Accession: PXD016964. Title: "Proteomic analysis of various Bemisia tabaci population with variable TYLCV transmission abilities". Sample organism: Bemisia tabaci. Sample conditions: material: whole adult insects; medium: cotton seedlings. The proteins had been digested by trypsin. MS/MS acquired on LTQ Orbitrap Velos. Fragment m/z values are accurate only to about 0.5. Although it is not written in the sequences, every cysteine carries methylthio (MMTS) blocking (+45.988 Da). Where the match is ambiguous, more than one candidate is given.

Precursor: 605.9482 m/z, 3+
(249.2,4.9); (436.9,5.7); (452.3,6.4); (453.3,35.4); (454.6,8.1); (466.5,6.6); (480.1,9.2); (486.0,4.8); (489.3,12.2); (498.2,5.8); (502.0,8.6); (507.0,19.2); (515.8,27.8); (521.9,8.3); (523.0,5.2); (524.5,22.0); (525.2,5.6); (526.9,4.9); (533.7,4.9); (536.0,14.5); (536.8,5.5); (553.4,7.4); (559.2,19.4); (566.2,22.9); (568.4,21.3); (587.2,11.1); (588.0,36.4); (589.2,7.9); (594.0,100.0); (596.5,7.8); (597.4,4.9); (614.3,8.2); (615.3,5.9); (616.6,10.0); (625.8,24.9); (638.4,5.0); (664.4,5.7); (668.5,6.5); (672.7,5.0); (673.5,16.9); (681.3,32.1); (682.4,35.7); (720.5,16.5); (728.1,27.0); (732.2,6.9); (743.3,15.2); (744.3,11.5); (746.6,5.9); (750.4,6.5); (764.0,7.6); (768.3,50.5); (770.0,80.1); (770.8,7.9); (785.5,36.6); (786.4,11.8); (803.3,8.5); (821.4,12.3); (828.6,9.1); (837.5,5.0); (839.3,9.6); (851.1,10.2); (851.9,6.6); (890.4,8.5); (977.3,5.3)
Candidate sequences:
  AASFHAFASSASDLYDR (very high, 99%)
Mods: none; Elemental formula: C80H114N22O27; Calculated monoisotopic mass: 1814.8224 Da; Error: +0.2 ppm; Share of listed intensity explained: 39%; Bond coverage: 10 of 16; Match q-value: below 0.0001
Interpreted peaks:
(249.2,4.9) unknown; (436.9,5.7) unknown; (452.3,6.4) unknown; (453.3,35.4) y3; (454.6,8.1) unknown; (466.5,6.6) unknown; (480.1,9.2) unknown; (486.0,4.8) unknown; (489.3,12.2) b10^2; (498.2,5.8) unknown; (502.0,8.6) unknown; (507.0,19.2) unknown; (515.8,27.8) b11-H2O^2; (521.9,8.3) unknown; (523.0,5.2) unknown; (524.5,22.0) unknown; (525.2,5.6) unknown; (526.9,4.9) unknown; (533.7,4.9) unknown; (536.0,14.5) unknown; (536.8,5.5) unknown; (553.4,7.4) unknown; (559.2,19.4) unknown; (566.2,22.9) y4; (568.4,21.3) b12^2; (587.2,11.1) unknown; (588.0,36.4) unknown; (589.2,7.9) unknown; (594.0,100.0) unknown; (596.5,7.8) unknown; (597.4,4.9) unknown; (614.3,8.2) unknown; (615.3,5.9) unknown; (616.6,10.0) y11^2 or b13-H2O^2; (625.8,24.9) b13^2; (638.4,5.0) unknown; (664.4,5.7) y5-NH3; (668.5,6.5) unknown; (672.7,5.0) unknown; (673.5,16.9) b14-H2O^2; (681.3,32.1) y5; (682.4,35.7) b14^2; (720.5,16.5) y13^2; (728.1,27.0) unknown; (732.2,6.9) unknown; (743.3,15.2) unknown; (744.3,11.5) unknown; (746.6,5.9) unknown; (750.4,6.5) y6-H2O; (764.0,7.6) b15^2; (768.3,50.5) y6; (770.0,80.1) unknown; (770.8,7.9) unknown; (785.5,36.6) unknown; (786.4,11.8) unknown; (803.3,8.5) b8; (821.4,12.3) b16^2 or y7-H2O; (828.6,9.1) y15-H2O^2; (837.5,5.0) y15^2; (839.3,9.6) y7; (851.1,10.2) unknown; (851.9,6.6) unknown; (890.4,8.5) b9; (977.3,5.3) b10